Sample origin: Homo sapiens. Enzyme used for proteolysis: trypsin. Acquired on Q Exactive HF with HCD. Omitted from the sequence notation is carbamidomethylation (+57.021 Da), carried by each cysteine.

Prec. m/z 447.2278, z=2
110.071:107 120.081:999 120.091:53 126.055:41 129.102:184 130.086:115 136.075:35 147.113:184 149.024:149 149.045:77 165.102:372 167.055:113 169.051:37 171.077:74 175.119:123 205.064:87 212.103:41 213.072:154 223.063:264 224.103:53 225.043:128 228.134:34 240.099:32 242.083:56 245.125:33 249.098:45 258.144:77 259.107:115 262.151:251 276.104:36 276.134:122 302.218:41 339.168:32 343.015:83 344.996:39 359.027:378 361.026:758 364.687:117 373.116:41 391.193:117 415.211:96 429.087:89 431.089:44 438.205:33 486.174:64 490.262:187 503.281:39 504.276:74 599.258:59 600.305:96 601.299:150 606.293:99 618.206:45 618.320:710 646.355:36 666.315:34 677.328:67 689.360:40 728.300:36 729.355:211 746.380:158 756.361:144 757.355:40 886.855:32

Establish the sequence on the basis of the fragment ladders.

Neutral precursor mass: 892.441 Da, from m/z 447.2278 at charge 2+.

y series, C-terminal residue first, counted from water plus a proton (19.018):
y1 175.119: +156.101 = R
y2 262.151: +87.032 = S
y3 391.193: +129.042 = E
y4 490.262: +99.069 = V
y5 618.320: +128.058 = Q
y6 746.380: +128.060 = Q
Last y ion to whole peptide (MH+): 147.07 = F

The peptide in the match is FQQVESR, at 892.440 Da by calculation.

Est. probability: 0.99
Annotation: F immonium 120.081 | y5 618.320 | y2 262.151 | y6-NH3 729.355 | y4 490.262 | y6 746.380 | y5-NH3 601.299 | y1 175.119 | b2 276.134 | y3 391.193 | y6-H2O²⁺ 364.687 | b2-NH3 259.107 | y5-H2O 600.305 | int(QV) 228.134 | y2-NH3 245.125